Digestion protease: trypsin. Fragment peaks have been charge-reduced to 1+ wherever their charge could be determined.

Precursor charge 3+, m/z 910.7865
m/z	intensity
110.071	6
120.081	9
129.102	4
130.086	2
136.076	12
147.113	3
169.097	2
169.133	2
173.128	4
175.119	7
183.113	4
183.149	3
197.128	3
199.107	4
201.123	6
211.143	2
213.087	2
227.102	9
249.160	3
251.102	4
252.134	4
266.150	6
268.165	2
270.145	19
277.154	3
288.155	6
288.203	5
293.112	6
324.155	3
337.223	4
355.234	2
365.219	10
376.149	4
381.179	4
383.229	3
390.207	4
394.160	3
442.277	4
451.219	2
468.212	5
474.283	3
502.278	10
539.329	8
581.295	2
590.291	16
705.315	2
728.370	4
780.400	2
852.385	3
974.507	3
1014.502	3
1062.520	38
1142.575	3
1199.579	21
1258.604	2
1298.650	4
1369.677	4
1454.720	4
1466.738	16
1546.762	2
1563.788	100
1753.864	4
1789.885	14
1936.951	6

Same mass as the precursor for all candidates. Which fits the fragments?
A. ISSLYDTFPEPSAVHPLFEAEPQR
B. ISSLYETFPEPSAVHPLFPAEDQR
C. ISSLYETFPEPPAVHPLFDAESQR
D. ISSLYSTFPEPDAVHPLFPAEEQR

C.

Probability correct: 99%
Peaks accounted for:
  110.071 Imm-H
  120.081 Imm-F
  136.076 Imm-Y
  169.097 int(PA)
  173.128 a(2)
  175.119 y(1)
  183.113 b(2)-H2O
  183.149 int(PL-CO)
  199.107 int(PE-CO)
  201.123 b(2)
  211.143 int(PL)
  227.102 int(PE)
  249.160 int(LY-CO)
  266.150 int(PPA)
  268.165 int(PAV)
  270.145 b(3)-H2O
  277.154 int(LY)
  288.155 b(3)
  293.112 int(YE)
  324.155 int(PEP)
  365.219 int(PPAV)
  376.149 int(YET-H2O)
  383.229 b(4)-H2O
  390.207 y(3)
  394.160 int(YET)
  451.219 int(SSLY)
  502.278 int(PPAVH)
  590.291 y(5)
  705.315 y(6)
  852.385 y(7)
  1062.520 y(9)
  1199.579 y(10)
  1298.650 y(11)
  1369.677 y(12)
  1466.738 y(13)
  1546.762 y(14)-NH3
  1563.788 y(14)
  1789.885 y(16)
  1936.951 y(17)